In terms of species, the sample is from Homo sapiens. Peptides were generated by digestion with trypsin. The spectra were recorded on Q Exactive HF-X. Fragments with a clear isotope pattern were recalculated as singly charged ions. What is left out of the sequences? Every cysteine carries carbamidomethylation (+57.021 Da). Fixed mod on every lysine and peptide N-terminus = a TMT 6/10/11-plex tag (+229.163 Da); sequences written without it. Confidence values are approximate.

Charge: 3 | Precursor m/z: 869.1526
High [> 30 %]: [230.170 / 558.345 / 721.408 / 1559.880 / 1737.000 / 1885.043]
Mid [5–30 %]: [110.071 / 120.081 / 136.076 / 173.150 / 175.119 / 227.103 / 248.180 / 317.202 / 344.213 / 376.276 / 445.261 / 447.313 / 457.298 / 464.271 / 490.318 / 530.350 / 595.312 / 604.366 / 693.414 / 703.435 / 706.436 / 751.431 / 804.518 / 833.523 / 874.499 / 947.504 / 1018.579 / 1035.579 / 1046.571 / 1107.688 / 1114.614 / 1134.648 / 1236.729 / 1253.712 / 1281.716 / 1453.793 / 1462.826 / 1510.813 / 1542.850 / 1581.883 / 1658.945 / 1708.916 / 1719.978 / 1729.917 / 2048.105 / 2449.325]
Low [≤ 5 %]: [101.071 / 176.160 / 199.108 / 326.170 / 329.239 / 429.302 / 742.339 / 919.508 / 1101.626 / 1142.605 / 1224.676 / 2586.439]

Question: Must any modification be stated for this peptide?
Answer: No, there is none to report.

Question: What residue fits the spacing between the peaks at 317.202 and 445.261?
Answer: The gap equals 128.059 and corresponds to glutamine (Q), which has a residue mass of 128.059.

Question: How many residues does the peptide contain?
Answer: Length: 18 residues.

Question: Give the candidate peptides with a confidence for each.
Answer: SQLYPEVPPEEFRPFLAK
Est. probability: 99%
Also possible: none found

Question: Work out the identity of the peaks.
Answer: 230.170 is tag ion | 1559.880 is y11 | 1885.043 is y14 | 721.408 is b4 | 558.345 is b3 | 376.276 is y1 | 445.261 is b2 | 804.518 is y5 | 136.076 is imm. Y | 947.504 is b6 | 1107.688 is y7 | 1658.945 is y12 | 227.103 is internal PE | 1046.571 is b7 | 2048.105 is y15 | 120.081 is imm. F | 530.350 is a3 | 1542.850 is y11-NH3 | 1236.729 is y8 | 317.202 is b1 | 693.414 is a4 | 1018.579 is a7 | 1462.826 is y10 | 447.313 is y2 | 326.170 is internal PEV | 429.302 is y2-H2O | 199.108 is internal PE-CO | 919.508 is a6 | 101.071 is imm. Q

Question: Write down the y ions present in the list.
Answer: y1, y2, y5, y7, y8, y10, y11, y12, y14 and y15.

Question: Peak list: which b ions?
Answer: b1, b2, b3, b4, b6 and b7.

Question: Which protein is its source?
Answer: COMM domain-containing protein 1 (COMMD1, Q8N668), residues 37 to 54.